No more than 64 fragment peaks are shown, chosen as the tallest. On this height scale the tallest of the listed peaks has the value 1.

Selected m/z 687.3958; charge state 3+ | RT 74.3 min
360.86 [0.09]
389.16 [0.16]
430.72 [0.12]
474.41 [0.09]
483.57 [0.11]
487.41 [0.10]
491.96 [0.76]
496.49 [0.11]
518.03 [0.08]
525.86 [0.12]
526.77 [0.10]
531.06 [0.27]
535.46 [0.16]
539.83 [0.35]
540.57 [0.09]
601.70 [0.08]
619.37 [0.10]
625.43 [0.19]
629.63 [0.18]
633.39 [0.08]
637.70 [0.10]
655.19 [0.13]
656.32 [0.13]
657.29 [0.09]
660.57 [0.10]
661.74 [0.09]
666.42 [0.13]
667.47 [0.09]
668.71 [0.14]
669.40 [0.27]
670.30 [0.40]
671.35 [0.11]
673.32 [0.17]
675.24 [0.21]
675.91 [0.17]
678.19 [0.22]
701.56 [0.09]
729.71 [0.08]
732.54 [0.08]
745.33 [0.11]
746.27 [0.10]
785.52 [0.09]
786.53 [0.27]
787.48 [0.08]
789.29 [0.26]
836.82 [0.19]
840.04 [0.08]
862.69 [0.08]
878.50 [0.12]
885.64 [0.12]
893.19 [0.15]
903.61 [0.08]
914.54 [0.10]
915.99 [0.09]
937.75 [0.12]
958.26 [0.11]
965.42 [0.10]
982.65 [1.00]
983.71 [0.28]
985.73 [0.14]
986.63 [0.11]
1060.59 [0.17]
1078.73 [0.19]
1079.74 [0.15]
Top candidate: EILSHGLQLSPVGQVLIEK
How sure: 50%
Not ruled out: EILSHGLQLSPVGQVLLEK (prob. 50%)
Measured neutral mass: 2059.166 Da
Assignments for the first candidate:
y(3)	389.16
y(9)++	491.96
b(9)++	496.49
y(10)++	535.46
b(10)++	539.83
b(6)-H2O	619.37
b(13)++	666.42
y(6)	729.71
y(7)	786.53
y(7) isotope	787.48
b(16)++	836.82
b(8)	878.50
y(8)	885.64
b(17)++	893.19
y(9)	982.65
y(9) isotope	983.71
b(10)	1078.73
b(10) isotope	1079.74

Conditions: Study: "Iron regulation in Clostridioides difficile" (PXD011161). Sampled organism(s): Clostridioides difficile 050-P50-2011. Cells lysed by sonication in urea/thiourea/CHAPS buffer, acetone precipitation, SDS-PAGE with lanes cut into 10 slices, in-gel trypsin digestion; nanoLC (self-packed C18, 80 min acetic acid/acetonitrile gradient) on an Orbitrap Elite. Experimental condition: material: cells (cytoplasmic proteome); genotype: wild type; treatment: high iron; dose: 15 µM iron; time: exponential growth phase; medium: Clostridium difficile minimal medium (CDMM). Proteolysis: trypsin. Peptides were fragmented with CID and the spectra were recorded on LTQ Orbitrap Elite. Low-resolution MS/MS; allow 0.5 m/z on fragment masses.